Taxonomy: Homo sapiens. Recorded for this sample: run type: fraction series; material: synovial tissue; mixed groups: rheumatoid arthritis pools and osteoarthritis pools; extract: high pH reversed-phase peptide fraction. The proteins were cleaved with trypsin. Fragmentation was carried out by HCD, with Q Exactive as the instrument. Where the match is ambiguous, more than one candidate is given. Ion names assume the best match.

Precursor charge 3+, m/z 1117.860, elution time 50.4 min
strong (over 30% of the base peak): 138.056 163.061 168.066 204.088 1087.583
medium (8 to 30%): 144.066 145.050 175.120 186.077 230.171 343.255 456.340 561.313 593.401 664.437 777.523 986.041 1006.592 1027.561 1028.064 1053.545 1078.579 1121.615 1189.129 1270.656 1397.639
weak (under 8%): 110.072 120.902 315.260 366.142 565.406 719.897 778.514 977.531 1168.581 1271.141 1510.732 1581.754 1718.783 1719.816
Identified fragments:
Imm-H 110.072
HexNAc fragment oxonium 138.056
HexNAc fragment oxonium 144.066
HexNAc-2H2O oxonium 168.066
y1+ 175.120
HexNAc-H2O oxonium 186.077
HexNAc oxonium 204.088
cleaved tag 230.171
a1+ 315.260
b1+ 343.255
HexHexNAc oxonium 366.142
b2+ 456.340
b9++ 561.313
a3+ 565.406
b3+ 593.401
b4+ 664.437
b12++ 719.897
b5+ 777.523
Y0++ 986.041
b8+ 1006.592
Y1++ 1087.583
b9+ 1121.615
Y2++ 1189.129
Top hit: (+229.16)-LLHALGGDDFLGMLN(+1378.48)R picked at isotope +2 90%
Calculated mass: 3348.5367 Da
Share of listed intensity explained: 75%
Bond coverage: 9 of 15
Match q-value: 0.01
Source protein: Prenylcysteine oxidase 1 (PCYOX1, Q9UHG3)
Position in protein: 182-197
Organism: Homo sapiens
Neutral mass: 3350.558 Da (M+2 peak)